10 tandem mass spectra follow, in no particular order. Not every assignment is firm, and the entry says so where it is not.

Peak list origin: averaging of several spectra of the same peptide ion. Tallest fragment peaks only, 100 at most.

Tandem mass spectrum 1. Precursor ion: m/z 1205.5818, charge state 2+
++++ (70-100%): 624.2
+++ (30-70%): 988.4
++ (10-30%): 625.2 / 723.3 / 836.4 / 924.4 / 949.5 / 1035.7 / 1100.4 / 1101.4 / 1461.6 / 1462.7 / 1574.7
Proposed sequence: VLPIGGLGEIGM[Oxidation]NC[Carbamidomethyl]M[Oxidation]LVGNYDR (possible)
Peak identities: 624.2: y5, 723.3: y6, 1461.6: y12, 949.5: b10, 988.4: b11-H2O, 836.4: y7 or b9, 1574.7: b15 or y13, 625.2: y5 13C, 1462.7: y12 13C

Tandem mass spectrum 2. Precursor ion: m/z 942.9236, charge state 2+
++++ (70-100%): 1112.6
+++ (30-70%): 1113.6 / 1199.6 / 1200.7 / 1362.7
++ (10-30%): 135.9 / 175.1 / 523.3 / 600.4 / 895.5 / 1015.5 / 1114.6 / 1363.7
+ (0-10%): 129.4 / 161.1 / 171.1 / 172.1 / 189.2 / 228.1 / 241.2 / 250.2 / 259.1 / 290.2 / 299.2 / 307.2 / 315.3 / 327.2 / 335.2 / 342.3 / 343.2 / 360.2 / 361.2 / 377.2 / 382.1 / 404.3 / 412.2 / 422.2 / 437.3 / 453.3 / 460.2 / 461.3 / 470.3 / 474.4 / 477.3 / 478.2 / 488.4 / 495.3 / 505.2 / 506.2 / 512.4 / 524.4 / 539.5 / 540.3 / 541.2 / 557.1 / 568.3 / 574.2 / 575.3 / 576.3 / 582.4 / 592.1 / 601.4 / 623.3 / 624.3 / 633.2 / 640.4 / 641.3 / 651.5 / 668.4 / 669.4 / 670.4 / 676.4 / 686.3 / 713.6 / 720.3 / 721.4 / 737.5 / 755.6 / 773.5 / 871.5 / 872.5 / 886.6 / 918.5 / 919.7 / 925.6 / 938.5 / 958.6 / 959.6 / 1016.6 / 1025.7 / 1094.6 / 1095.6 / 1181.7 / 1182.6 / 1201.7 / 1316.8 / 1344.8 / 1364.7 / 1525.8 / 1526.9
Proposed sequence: TSGNYYSPGSGTLYFDR (confident)
Elemental formula: C84H117N21O29
Theoretical neutral mass: 1883.8326 Da
Backbone bonds with an ion: 13 of 16
Peak identities: 175.1: y1, 290.2: y2, 437.3: y3, 600.4: y4, 713.6: y5, 871.5: y7, 958.6: y8, 1015.5: y9, 1112.6: y10, 557.1: y10++, 1199.6: y11, 1362.7: y12, 1525.8: y13, 189.2: b2, 360.2: b4, 523.3: b5, 686.3: b6, 773.5: b7, 1094.6: y10-H2O, 1095.6: y10-NH3, 1181.7: y11-H2O, 171.1: b2-H2O, 228.1: b3-H2O, 342.3: b4-H2O, 343.2: b4-NH3, 505.2: b5-H2O, 506.2: b5-NH3, 161.1: a2, 495.3: a5, 524.4: b5 13C, 601.4: y4 13C, 959.6: y8 13C, 1016.6: y9 13C, 1113.6: y10 13C, 1200.7: y11 13C, 1363.7: y12 13C, 1526.9: y13 13C

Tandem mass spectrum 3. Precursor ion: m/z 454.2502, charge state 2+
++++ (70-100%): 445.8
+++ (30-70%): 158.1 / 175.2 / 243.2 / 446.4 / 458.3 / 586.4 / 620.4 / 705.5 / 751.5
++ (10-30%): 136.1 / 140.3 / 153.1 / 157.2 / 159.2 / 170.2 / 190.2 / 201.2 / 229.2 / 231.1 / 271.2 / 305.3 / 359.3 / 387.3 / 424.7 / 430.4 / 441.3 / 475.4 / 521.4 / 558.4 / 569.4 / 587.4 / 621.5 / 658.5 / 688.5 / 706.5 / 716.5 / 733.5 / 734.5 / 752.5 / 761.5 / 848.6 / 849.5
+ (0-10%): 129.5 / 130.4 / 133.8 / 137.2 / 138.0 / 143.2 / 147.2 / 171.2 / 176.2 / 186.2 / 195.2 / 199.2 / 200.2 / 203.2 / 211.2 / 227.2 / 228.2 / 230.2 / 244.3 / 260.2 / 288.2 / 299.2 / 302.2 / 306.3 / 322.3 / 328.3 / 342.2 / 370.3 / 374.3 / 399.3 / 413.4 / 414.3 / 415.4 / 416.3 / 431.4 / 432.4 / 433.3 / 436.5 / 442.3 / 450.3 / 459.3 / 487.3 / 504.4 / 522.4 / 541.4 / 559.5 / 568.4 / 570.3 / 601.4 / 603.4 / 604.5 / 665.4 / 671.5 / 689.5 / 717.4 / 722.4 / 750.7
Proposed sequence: RMVAQFR (confident)
Elemental formula: C39H66N14O9S
Theoretical neutral mass: 906.4858 Da
Backbone bonds with an ion: 6 of 6
Peak identities: 175.2: y1, 322.3: y2, 450.3: y3, 521.4: y4, 620.4: y5, 751.5: y6, 288.2: b2, 387.3: b3, 458.3: b4, 586.4: b5, 733.5: b6, 157.2: y1-H2O, 158.1: y1-NH3, 305.3: y2-NH3, 432.4: y3-H2O, 433.3: y3-NH3, 603.4: y5-NH3, 271.2: b2-NH3, 370.3: b3-NH3, 441.3: b4-NH3, 568.4: b5-H2O, 569.4: b5-NH3, 716.5: b6-NH3, 260.2: a2, 359.3: a3, 430.4: a4, 558.4: a5, 459.3: b4 13C, 522.4: y4 13C, 570.3: b5-NH3 13C, 587.4: b5 13C, 621.5: y5 13C, 717.4: b6-NH3 13C, 752.5: y6 13C

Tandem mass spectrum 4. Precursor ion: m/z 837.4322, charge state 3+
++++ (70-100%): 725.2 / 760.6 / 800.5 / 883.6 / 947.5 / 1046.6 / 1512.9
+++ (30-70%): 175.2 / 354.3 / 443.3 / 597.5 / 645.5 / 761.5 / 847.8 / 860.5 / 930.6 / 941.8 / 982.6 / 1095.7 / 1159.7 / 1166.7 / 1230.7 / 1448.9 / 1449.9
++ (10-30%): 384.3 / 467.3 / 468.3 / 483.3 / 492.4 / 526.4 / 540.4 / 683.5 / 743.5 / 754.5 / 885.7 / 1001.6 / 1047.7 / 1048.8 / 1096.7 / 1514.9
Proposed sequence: TALEEALAQAPNAALVM[Oxidation]GHNGIFR (probable)
Elemental formula: C109H176N32O34S
Theoretical neutral mass: 2509.2747 Da
Backbone bonds with an ion: 11 of 23
Peak identities: 175.2: y1, 492.4: y4, 743.5: y6, 800.5: y7, 947.5: y8, 1046.6: y9, 1159.7: y10, 1230.7: y11, 1512.9: y14, 1048.8: y20++, 1095.7: b11, 526.4: b5-H2O, 1047.7: y9 13C, 1096.7: b11 13C

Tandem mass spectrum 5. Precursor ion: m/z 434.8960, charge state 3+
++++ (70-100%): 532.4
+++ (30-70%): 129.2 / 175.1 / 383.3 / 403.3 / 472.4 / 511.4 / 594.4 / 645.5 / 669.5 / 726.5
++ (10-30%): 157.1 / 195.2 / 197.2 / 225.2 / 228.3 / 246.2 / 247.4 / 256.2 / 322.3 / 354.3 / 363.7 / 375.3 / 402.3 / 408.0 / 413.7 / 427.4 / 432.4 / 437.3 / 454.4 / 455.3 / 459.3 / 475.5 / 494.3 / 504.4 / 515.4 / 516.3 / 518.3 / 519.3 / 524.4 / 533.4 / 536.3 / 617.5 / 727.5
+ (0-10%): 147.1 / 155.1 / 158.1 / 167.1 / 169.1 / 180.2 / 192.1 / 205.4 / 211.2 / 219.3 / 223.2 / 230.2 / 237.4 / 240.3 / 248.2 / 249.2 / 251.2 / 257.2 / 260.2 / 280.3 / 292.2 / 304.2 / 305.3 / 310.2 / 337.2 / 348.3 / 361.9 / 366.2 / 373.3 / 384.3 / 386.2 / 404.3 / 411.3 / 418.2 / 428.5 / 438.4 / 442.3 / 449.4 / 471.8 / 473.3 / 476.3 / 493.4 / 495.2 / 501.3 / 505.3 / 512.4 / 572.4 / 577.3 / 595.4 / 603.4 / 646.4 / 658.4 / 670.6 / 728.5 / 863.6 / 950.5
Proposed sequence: RVFEIM[Oxidation]QHAR (confident)
Elemental formula: C56H91N19O15S
Theoretical neutral mass: 1301.6663 Da
Backbone bonds with an ion: 8 of 9
Peak identities: 175.1: y1, 246.2: y2, 383.3: y3, 511.4: y4, 658.4: y5, 524.4: y8++, 256.2: b2, 403.3: b3, 532.4: b4, 645.5: b5, 157.1: y1-H2O, 493.4: y4-H2O, 494.3: y4-NH3, 129.2: a1, 228.3: a2, 375.3: a3, 504.4: a4, 515.4: y8-H2O++ or b4-NH3, 384.3: y3 13C, 404.3: b3 13C, 495.2: y4-NH3 13C, 512.4: y4 13C, 533.4: b4 13C, 646.4: b5 13C

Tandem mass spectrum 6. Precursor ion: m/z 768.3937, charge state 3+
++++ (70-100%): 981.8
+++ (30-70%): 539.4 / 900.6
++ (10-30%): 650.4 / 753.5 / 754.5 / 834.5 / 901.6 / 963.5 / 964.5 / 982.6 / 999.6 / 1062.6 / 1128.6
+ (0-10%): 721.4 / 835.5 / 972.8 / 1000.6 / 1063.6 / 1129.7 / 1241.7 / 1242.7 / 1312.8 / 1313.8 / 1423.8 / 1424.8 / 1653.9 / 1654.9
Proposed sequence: VELPPNPEDALEVFVDGHAVR (probable)
Elemental formula: C103H159N27O33
Theoretical neutral mass: 2302.1594 Da
Backbone bonds with an ion: 9 of 20
Peak identities: 539.4: y5, 753.5: y7, 900.6: y8, 999.6: y9, 1128.6: y10, 1241.7: y11, 1312.8: y12, 1653.9: y15, 981.8: y18++, 650.4: b6, 1062.6: b10, 963.5: a9, 754.5: y7 13C, 901.6: y8 13C, 1000.6: y9 13C, 1063.6: b10 13C, 1129.7: y10 13C, 1242.7: y11 13C, 1313.8: y12 13C, 1654.9: y15 13C

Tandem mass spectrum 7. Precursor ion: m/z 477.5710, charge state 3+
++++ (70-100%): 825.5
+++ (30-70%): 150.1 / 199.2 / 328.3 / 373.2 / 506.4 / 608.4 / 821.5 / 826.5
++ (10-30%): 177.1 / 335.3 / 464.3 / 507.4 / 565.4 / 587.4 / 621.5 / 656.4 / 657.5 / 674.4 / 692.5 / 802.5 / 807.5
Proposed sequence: TFFSKPDC[Carbamidomethyl]LTSK (possible)
Peak identities: 335.3: y3, 608.4: y5, 802.5: y7-H2O, 656.4: y11-H2O++

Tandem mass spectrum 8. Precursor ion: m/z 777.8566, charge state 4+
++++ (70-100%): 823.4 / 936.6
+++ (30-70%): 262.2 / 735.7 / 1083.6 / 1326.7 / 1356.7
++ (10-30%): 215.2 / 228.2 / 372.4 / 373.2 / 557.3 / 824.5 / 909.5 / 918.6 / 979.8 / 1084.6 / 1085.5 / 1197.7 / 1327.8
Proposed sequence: VDGVHEWIFNELEAINEM[Oxidation]EFHYQDK (probable)
Elemental formula: C140H198N34O45S
Theoretical neutral mass: 3107.3971 Da
Backbone bonds with an ion: 9 of 24
Peak identities: 262.2: y2, 1356.7: y10, 735.7: y11++, 215.2: b2, 823.4: b7, 936.6: b8, 1083.6: b9, 1197.7: b10, 1326.7: b11, 373.2: y3-NH3, 918.6: b8-H2O, 557.3: y8++ or y13+++, 824.5: b7 13C, 1084.6: b9 13C, 1327.8: b11 13C

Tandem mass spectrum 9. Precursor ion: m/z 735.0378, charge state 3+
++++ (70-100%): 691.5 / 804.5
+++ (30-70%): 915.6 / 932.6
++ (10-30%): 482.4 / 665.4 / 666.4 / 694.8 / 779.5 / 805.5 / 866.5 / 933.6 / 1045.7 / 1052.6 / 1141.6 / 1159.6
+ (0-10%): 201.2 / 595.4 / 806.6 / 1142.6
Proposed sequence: SHQLQANSYEIQISSLQEK (probable)
Elemental formula: C94H151N27O34
Theoretical neutral mass: 2202.0917 Da
Backbone bonds with an ion: 7 of 18
Peak identities: 691.5: y6, 804.5: y7, 932.6: y8, 1045.7: y9, 665.4: b6, 779.5: b7, 866.5: b8, 915.6: y8-NH3, 1141.6: b10-NH3, 666.4: b6 13C, 933.6: y8 13C, 1142.6: b10-NH3 13C

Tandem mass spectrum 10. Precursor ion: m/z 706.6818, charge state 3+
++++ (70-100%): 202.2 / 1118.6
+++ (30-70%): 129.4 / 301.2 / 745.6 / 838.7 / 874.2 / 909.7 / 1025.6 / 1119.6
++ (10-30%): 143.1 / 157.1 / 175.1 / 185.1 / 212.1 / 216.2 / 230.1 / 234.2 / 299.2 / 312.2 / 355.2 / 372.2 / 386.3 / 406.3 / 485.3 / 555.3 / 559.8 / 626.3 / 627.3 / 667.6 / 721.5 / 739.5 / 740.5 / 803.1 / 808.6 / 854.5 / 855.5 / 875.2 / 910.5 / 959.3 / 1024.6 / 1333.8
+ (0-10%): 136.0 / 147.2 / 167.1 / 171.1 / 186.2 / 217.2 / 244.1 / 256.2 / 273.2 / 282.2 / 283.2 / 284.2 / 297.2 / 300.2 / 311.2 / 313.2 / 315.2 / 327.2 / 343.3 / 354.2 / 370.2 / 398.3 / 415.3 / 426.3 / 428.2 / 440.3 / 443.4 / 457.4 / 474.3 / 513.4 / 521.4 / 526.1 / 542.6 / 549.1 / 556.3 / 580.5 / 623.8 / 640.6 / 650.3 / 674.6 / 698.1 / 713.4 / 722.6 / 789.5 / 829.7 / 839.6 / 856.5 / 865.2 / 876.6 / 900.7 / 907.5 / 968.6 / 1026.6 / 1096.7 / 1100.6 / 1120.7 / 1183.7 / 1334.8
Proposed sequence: SNVAAADGVSKPNVSAEDTASK (confident)
Elemental formula: C86H144N26O36
Theoretical neutral mass: 2117.0237 Da
Backbone bonds with an ion: 16 of 21
Peak identities: 147.2: y1, 234.2: y2, 406.3: y4, 521.4: y5, 650.3: y6, 721.5: y7, 808.6: y8, 1118.6: y11, 559.8: y11++, 623.8: y12++, 1333.8: y13, 667.6: y13++, 745.6: y15++, 803.1: y16++, 838.7: y17++, 874.2: y18++, 909.7: y19++, 959.3: y20++, 202.2: b2, 301.2: b3, 372.2: b4, 443.4: b5, 216.2: y2-H2O, 1100.6: y11-H2O, 900.7: y19-H2O++, 185.1: b2-NH3, 284.2: b3-NH3, 354.2: b4-H2O, 355.2: b4-NH3, 426.3: b5-NH3, 854.5: b10-H2O, 273.2: a3, 415.3: a5, 722.6: y7 13C, 1119.6: y11 13C, 1334.8: y13 13C

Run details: Source species: Zea mays. The fragmentation method was HCD. Fragment m/z values are accurate only to about 0.5.